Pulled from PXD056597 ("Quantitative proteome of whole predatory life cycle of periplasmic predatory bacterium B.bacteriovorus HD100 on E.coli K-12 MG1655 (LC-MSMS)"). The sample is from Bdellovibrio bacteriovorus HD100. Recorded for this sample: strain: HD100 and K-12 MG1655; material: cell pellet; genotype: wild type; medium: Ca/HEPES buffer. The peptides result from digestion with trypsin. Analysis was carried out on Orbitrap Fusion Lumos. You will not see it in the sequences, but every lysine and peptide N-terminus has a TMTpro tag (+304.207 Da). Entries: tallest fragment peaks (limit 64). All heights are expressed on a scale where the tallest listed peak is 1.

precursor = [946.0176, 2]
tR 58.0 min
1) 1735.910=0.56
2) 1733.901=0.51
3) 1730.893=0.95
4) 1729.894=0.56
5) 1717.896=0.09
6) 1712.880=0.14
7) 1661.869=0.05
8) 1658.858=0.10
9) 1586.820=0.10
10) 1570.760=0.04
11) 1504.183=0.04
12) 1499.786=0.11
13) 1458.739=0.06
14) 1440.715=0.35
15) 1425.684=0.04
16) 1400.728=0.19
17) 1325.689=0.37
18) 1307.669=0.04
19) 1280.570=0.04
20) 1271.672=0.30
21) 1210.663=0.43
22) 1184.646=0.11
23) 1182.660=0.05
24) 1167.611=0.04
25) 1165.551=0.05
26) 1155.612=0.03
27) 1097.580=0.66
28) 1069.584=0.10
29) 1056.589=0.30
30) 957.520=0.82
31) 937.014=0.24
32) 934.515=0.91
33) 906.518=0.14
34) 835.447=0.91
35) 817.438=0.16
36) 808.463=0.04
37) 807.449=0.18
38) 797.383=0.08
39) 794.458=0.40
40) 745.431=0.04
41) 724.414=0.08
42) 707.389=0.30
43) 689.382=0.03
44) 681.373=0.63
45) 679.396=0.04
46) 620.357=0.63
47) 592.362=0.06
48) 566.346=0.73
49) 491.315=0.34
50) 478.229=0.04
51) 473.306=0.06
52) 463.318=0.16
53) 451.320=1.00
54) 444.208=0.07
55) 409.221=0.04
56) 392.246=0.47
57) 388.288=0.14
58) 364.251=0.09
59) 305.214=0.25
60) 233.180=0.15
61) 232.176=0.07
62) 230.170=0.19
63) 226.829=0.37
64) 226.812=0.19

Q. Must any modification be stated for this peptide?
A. Modifications to report: none.

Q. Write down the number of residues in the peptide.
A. It has 11 residues.

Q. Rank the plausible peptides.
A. SVESQVYIDDK - 99%

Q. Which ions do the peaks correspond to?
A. y1+ 451.320, y2+ 566.346, y3+ 681.373, y4+ 794.458, y5+ 957.520, y6+ 1056.589, y7+ 1184.646, y8+ 1271.672, y9+ 1400.728, y10+ 1499.786, b1+ 392.246, b2+ 491.315, b3+ 620.357, b4+ 707.389, b5+ 835.447, b6+ 934.515, b7+ 1097.580, b8+ 1210.663, b9+ 1325.689, b10+ 1440.715, y7-NH3+ 1167.611, b2-H2O+ 473.306, b4-H2O+ 689.382, b5-H2O+ 817.438, b9-H2O+ 1307.669, a1+ 364.251, a2+ 463.318, a3+ 592.362, a4+ 679.396, a5+ 807.449, a6+ 906.518, a7+ 1069.584, a8+ 1182.660, precursor-H2O++ 937.014, internal-VESQ 444.208, internal-SQVY 478.229, tag ion 305.214

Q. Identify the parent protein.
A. diguanylate cyclase (Bd0742, Q6MPU8), residues 72 to 82.

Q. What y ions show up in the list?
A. y1, y2, y3, y4, y5, y6, y7, y8, y9 and y10.